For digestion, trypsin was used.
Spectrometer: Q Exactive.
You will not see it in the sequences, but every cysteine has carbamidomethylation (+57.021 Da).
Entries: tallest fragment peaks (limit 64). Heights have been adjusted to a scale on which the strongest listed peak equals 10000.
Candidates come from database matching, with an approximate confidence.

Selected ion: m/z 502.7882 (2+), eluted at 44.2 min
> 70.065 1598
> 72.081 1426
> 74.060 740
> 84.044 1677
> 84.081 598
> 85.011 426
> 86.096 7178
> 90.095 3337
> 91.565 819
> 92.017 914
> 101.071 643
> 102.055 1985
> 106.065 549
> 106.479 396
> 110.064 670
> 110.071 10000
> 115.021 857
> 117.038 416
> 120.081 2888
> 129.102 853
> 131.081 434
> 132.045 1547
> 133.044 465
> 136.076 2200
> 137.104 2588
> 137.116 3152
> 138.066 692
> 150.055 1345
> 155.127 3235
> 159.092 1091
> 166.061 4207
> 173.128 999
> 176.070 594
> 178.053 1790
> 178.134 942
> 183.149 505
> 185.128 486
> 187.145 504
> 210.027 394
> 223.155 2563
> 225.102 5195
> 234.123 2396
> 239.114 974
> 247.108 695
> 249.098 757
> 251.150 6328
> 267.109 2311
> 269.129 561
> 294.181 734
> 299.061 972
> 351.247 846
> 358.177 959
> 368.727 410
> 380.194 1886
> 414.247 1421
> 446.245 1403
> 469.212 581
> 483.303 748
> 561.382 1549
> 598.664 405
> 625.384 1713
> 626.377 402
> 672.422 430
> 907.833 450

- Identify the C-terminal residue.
  K (lysine).

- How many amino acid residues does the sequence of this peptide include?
  A total of 8 residues.

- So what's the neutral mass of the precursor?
  Subtract 1.00728 from the m/z and multiply the result by 2: 1003.562 Da.

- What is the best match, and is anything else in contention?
  IHEPIM(+15.99)LK(+8.01) (0.95)

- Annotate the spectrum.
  [(110.071, "imm. H"), (86.096, "imm. L/I"), (251.150, "b2+"), (155.127, "y1+"), (137.116, "y1-H2O+"), (223.155, "a2+"), (102.055, "imm. E"), (380.194, "b3+"), (625.384, "y5+"), (84.044, "imm. E-H2O"), (70.065, "imm. P"), (561.382, "y5-CH4SO+"), (414.247, "y7-CH4SO++"), (446.245, "y7++"), (358.177, "internal PIM(+15.99)"), (351.247, "y3-CH4SO+")]